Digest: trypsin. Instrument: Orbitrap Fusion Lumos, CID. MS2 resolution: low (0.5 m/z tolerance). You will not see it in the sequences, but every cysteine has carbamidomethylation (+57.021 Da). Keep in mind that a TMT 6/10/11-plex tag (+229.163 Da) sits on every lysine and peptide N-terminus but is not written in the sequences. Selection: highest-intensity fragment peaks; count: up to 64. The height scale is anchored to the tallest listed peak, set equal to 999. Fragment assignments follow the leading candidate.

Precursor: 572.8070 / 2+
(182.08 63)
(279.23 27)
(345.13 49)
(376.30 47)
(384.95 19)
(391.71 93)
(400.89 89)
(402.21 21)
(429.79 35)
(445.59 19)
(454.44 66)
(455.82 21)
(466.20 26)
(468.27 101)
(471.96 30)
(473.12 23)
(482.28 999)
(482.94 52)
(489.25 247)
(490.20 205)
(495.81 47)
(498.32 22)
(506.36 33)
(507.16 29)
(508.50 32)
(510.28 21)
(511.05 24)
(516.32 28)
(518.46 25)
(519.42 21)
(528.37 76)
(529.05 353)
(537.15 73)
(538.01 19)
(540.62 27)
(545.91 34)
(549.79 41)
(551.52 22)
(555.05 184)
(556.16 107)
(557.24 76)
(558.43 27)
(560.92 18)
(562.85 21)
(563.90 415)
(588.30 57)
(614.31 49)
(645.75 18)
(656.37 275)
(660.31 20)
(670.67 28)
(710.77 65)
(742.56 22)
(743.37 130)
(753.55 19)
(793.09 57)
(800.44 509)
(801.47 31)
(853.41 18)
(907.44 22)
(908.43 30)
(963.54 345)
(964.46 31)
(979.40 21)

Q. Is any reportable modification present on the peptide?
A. No modification to report.

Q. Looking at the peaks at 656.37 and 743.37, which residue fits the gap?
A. The peaks are 87.00 apart, matching serine (S) with residue mass 87.03.

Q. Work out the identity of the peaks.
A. 182.08 is y1+ +Y, 402.21 is y3+ +GY, 489.25 is y4+ +S, 588.30 is y5+ +V, 800.44 is y7+ +VL, 656.37 is b4+, 743.37 is b5+ +S, 963.54 is b7+ +GY, 563.90 is p-H2O++, 801.47 is y7+ isotope, 964.46 is b7+ isotope

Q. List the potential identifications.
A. DVLVSGYY - very high, 98%

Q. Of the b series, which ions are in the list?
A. b4, b5 and b7.